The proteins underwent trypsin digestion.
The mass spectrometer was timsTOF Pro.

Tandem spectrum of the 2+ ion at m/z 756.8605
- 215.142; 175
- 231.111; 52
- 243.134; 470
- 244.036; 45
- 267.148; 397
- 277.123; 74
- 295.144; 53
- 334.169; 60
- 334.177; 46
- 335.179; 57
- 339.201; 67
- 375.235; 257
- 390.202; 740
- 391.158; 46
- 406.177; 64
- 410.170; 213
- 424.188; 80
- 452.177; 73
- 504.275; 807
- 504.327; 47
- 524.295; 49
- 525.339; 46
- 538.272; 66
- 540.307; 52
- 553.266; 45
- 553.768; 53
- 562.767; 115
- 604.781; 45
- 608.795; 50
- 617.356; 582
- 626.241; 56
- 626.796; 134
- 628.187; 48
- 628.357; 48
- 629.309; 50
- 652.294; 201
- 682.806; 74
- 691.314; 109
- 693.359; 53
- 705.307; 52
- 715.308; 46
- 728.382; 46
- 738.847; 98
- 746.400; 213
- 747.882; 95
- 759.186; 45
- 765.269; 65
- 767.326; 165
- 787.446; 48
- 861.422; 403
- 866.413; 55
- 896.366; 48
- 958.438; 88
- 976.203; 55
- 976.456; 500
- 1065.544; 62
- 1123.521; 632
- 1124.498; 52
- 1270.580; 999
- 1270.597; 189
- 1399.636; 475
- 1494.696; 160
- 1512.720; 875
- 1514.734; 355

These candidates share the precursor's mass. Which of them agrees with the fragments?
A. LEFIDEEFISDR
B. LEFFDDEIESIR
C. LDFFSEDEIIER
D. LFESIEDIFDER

Candidate B: LEFFDDEIESIR.

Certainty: secure
Peak assignments: 215.142 -> a2, 243.134 -> b2, 267.148 -> int(FF-CO), 295.144 -> int(FF), 375.235 -> y3, 390.202 -> b3, 406.177 -> int(EFF-H2O), 410.170 -> int(FFD), 424.188 -> int(EFF), 504.275 -> y4, 553.266 -> y9-H2O^2+, 553.768 -> y9-H2O^2+ isotope, 617.356 -> y5, 626.796 -> y10-H2O^2+, 652.294 -> b5, 691.314 -> y11-H2O^2+, 728.382 -> y6-H2O, 746.400 -> y6, 767.326 -> b6, 861.422 -> y7, 896.366 -> b7, 958.438 -> y8-H2O, 976.456 -> y8, 1123.521 -> y9, 1270.597 -> y10, 1399.636 -> y11, 1512.720 -> precursor